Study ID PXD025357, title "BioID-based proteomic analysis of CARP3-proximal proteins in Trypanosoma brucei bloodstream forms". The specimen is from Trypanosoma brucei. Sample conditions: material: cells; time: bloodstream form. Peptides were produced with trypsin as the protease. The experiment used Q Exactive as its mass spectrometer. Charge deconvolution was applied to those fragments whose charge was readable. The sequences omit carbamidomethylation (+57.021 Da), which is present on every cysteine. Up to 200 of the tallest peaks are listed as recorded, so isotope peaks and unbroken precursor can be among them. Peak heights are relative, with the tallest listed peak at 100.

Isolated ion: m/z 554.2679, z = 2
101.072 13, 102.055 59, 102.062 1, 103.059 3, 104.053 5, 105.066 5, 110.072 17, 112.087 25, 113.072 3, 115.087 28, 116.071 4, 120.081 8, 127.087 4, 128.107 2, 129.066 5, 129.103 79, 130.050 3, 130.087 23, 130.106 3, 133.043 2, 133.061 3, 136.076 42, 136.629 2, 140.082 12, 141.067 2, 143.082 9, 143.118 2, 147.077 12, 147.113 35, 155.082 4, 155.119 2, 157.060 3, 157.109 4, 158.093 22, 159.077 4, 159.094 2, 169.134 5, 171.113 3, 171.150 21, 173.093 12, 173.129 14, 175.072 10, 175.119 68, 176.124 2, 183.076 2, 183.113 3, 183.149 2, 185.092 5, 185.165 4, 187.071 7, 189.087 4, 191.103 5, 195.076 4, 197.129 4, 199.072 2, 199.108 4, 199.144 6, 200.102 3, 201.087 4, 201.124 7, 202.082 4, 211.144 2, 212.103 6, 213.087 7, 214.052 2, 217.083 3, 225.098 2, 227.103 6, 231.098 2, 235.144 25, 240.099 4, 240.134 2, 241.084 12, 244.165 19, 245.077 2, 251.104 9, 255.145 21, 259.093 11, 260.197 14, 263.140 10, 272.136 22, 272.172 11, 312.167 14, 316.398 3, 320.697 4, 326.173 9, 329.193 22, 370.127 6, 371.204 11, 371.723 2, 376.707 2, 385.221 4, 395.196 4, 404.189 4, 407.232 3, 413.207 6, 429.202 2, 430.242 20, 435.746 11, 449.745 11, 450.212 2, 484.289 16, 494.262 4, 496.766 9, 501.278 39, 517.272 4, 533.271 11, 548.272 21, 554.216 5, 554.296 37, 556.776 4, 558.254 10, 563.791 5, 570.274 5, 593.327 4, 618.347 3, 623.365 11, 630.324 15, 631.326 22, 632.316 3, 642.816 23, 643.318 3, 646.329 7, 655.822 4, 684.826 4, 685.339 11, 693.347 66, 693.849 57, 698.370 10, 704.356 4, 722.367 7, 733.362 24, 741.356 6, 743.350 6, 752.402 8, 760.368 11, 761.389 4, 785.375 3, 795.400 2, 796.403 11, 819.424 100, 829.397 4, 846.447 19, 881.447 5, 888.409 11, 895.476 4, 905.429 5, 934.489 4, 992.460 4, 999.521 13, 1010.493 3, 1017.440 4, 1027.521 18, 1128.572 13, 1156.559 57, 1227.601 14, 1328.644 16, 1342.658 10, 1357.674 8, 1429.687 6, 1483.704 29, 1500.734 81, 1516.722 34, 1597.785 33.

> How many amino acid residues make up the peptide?
Residues: 10.

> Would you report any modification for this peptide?
No modifications to list.

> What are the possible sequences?
SSNPEVSYPK 99%

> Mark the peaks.
102.055 immonium E; 103.059 immonium E isotope; 129.103 y1-H2O+; 130.087 y1-NH3+; 130.106 y1-H2O+ isotope; 136.076 immonium Y; 147.077 a2+; 147.113 y1+; 157.060 b2-H2O+; 175.072 b2+; 244.165 y2+; 407.232 y3+; 494.262 y4+; 593.327 y5+; 704.356 y6-H2O+; 722.367 y6+; 819.424 y7+

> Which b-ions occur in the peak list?
b2.